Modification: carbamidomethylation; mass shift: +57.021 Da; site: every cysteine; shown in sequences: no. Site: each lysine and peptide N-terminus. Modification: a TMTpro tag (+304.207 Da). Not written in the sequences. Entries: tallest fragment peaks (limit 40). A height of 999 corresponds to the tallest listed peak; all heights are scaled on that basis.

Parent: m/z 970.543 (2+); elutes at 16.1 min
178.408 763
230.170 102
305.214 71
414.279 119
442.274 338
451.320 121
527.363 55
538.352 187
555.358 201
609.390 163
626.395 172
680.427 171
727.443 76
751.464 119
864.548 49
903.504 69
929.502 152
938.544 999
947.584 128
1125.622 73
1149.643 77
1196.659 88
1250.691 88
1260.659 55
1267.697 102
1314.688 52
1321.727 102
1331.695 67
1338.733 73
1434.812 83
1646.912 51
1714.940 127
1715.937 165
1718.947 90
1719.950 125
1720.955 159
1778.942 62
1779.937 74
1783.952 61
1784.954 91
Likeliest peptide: HLATSDM[Oxidation]LAAASK (99%)
Modifications: oxidation on M7 | Chemical formula: C71[13C]14H144N18[15N]4O26S | Share of listed intensity explained: 67% | Cleavages seen: 11 of 12 | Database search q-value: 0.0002 | Protein: Endoplasmic reticulum metallopeptidase 1 (ERMP1, Q7Z2K6) | Measured neutral mass: 1939.071 Da
Interpreted peaks:
178.408 763 unassigned
230.170 102 unassigned
305.214 71 tag ion
414.279 119 a1
442.274 338 b1
451.320 121 y1
527.363 55 a2
538.352 187 y2
555.358 201 b2
609.390 163 y3
626.395 172 b3
680.427 171 y4
727.443 76 b4
751.464 119 y5
864.548 49 y6
903.504 69 unassigned
929.502 152 b6
938.544 999 p-CH4SO++
947.584 128 y7-CH4SO
1125.622 73 b8-CH4SO
1149.643 77 y9-CH4SO
1196.659 88 b9-CH4SO
1250.691 88 y10-CH4SO
1260.659 55 b9
1267.697 102 b10-CH4SO
1314.688 52 y10
1321.727 102 y11-CH4SO
1331.695 67 b10
1338.733 73 b11-CH4SO
1434.812 83 y12-CH4SO
1646.912 51 unassigned
1714.940 127 unassigned
1715.937 165 unassigned
1718.947 90 unassigned
1719.950 125 unassigned
1720.955 159 unassigned
1778.942 62 unassigned
1779.937 74 unassigned
1783.952 61 unassigned
1784.954 91 unassigned

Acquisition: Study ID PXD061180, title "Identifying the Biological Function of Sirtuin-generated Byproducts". Sample: Homo sapiens. The sample: strain: HCT116; material: cell lysate; extract: soluble fraction after 48-58 °C heat gradient; multiplexed treatments: water control, O-acetyl-ADP-ribose, ADP-ribose, nicotinamide, NAD, AMP (1 mM each). The proteins were cleaved with trypsin. Fragmentation by HCD; spectra measured on Orbitrap Fusion Lumos.